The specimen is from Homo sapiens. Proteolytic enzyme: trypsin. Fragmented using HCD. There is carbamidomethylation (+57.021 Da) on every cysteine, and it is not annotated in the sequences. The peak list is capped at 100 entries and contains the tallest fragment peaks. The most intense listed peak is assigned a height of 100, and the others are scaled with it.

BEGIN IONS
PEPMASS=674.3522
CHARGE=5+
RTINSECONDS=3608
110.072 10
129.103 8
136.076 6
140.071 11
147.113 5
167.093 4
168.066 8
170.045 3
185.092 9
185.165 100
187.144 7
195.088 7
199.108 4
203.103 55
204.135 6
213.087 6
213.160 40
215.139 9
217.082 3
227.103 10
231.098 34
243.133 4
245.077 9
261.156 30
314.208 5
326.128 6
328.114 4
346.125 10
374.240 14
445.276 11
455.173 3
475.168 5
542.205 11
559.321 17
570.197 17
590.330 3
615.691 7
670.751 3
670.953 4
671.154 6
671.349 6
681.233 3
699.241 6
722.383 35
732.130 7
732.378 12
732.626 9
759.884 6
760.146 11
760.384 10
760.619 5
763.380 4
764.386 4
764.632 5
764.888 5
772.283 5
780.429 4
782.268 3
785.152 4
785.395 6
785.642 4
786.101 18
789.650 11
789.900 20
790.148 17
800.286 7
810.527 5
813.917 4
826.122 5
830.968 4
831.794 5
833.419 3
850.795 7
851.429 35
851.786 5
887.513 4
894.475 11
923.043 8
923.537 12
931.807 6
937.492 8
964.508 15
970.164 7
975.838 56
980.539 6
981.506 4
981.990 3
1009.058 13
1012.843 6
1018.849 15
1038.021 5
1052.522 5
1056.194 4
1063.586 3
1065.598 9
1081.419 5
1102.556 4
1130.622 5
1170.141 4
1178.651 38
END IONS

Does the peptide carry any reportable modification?
No modifications to list.

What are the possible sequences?
VLTEDEMGHPEIGDAIARLKEVLEYNAIGGK, almost certain

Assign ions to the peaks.
110.072 [imm. H] | 129.103 [y1-18] | 136.076 [imm. Y] | 147.113 [y1] | 167.093 [internal GH-28] | 185.165 [a2] | 187.144 [internal LT-28] | 195.088 [internal GH] | 199.108 [internal PE-28] | 203.103 [internal TE-28] | 204.135 [y2] | 213.087 [internal TE-18] | 213.160 [b2] | 215.139 [internal LT] | 217.082 [internal ED-28] | 227.103 [internal PE] | 231.098 [internal TE] | 243.133 [internal EI] | 245.077 [internal ED] | 261.156 [y3] | 314.208 [b3] | 326.128 [internal MGH] | 328.114 [internal TED-18] | 346.125 [internal TED] | 374.240 [y4] | 445.276 [y5] | 455.173 [internal EMGH] | 475.168 [internal TEDE] | 559.321 [y6] | 615.691 [y17^3] | 670.751 [precursor-18^5] | 670.953 [precursor-17^5] | 671.154 [precursor-17^5 iso1] | 671.349 [precursor-17^5 iso2] | 722.383 [y7] | 786.101 [y22^3] | 830.968 [y15^2] | 831.794 [y23^3] | 833.419 [y8-18] | 850.795 [y24^3] | 851.429 [y8] | 887.513 [y16^2] | 894.475 [y25^3] | 923.043 [y17^2] | 923.537 [y17^2 iso1] | 937.492 [y26^3] | 964.508 [y9] | 975.838 [y27^3] | 980.539 [y18^2] | 1009.058 [y19^2] | 1018.849 [y28^3] | 1052.522 [y29^3] | 1063.586 [y10] | 1065.598 [y20^2] | 1170.141 [y22-17^2] | 1178.651 [y22^2]

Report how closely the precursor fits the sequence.
theoretical_mz=674.3499; error=+3.5 ppm.

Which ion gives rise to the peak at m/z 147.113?
The annotation at m/z 147.113 is y1, which stands for the last residue (K), charge 1+.

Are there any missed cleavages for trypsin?
The enzyme failed to cut after R18 and K20, giving a count of 2.

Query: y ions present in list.
y1, y2, y3, y4, y5, y6, y7, y8, y9, y10, y15, y16, y17, y18, y19, y20, y22, y23, y24, y25, y26, y27, y28 and y29.